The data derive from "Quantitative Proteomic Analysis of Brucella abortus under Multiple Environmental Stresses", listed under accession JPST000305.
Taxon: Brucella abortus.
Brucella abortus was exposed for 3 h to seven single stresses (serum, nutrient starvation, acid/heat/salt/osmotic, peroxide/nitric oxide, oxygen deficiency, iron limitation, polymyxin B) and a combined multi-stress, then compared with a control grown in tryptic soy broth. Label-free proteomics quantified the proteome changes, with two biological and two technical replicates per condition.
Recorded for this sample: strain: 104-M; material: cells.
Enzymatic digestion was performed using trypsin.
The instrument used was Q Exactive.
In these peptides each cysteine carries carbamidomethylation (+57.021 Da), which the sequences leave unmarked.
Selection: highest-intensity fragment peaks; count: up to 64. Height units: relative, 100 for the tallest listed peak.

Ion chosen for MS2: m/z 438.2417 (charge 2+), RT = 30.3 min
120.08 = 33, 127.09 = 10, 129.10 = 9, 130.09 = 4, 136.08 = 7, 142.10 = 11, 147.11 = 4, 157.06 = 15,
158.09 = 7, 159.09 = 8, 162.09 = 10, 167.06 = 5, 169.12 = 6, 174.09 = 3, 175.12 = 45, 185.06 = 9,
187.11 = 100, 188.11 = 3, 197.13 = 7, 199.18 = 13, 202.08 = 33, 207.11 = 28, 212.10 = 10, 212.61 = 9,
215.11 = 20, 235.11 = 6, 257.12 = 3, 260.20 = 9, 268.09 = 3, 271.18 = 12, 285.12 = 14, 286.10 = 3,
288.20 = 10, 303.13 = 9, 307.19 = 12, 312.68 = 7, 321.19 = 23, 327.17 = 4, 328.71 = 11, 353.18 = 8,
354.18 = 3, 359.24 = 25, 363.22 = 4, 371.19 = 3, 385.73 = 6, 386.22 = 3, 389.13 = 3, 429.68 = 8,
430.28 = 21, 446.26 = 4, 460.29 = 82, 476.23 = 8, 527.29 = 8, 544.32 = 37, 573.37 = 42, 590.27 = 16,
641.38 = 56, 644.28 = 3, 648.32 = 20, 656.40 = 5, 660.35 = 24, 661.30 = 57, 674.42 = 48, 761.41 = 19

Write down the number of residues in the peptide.
Its length is 8 residues.

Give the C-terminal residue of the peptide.
Arginine, symbol R.

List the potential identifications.
- FSPNAAIR - secure, 99%

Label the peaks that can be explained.
120.08 immonium F, 158.09 y1-NH3, 175.12 y1, 207.11 a2, 235.11 b2, 257.12 internal NAA, 271.18 y2-NH3, 288.20 y2, 312.68 y6-NH3²⁺, 321.19 y6²⁺, 354.18 internal PNAA, 359.24 y3, 430.28 y4, 527.29 y5-NH3, 544.32 y5, 641.38 y6

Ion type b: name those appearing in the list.
b2.

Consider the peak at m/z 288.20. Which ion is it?
m/z 288.20 represents y2, namely the last 2 residues (IR), charge 1+.

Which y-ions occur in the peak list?
y1, y2, y3, y4, y5 and y6.